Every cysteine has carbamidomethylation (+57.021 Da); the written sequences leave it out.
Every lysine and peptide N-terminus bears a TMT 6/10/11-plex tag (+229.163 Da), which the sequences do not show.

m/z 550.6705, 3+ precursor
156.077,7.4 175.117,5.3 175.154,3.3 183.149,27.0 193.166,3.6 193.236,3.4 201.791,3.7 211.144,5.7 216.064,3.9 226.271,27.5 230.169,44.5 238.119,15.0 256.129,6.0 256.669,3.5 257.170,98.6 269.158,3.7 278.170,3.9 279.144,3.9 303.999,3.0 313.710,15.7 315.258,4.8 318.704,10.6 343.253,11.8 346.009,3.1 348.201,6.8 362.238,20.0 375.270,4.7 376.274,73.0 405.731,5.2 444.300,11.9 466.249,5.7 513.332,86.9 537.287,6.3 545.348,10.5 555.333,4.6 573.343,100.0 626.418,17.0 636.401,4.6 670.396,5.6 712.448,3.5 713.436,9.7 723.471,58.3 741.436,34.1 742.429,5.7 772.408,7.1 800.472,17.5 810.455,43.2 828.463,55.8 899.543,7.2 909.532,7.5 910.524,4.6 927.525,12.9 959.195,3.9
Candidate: LTEPASVPIHK
P(correct): 99%
Monoisotopic mass: 1648.9918 Da; Precursor error: -1.3 ppm; Explained intensity: 84%; Bonds covered: 10 of 10; From protein: Rab3 GTPase-activating protein catalytic subunit (RAB3GAP1, Q15042); Residues: 367-377; Organism: Homo sapiens; Order not shown by the fragments: none
Fragment assignments: 183.149 (internal-PI-CO), 211.144 (internal-PI), 230.169 (intact tag), 238.119 (internal-PAS-H2O), 256.129 (internal-PAS), 257.170 (y2++), 313.710 (y3++), 315.258 (a1), 343.253 (b1), 348.201 (internal-PIH), 362.238 (y4++), 376.274 (y1), 444.300 (b2), 513.332 (y2), 545.348 (a3), 555.333 (b3-H2O), 573.343 (b3), 626.418 (y3), 670.396 (b4), 713.436 (a5), 723.471 (y4), 741.436 (b5), 800.472 (a6), 810.455 (b6-H2O), 828.463 (b6), 899.543 (a7), 927.525 (b7)

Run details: Source organism: Homo sapiens. Sample conditions: strain: SaOS-2; material: osteosarcoma cells; tmt mix: MST4 overexpression and empty vector control, three replicates each. Digest: trypsin. Acquired on Orbitrap Fusion with HCD.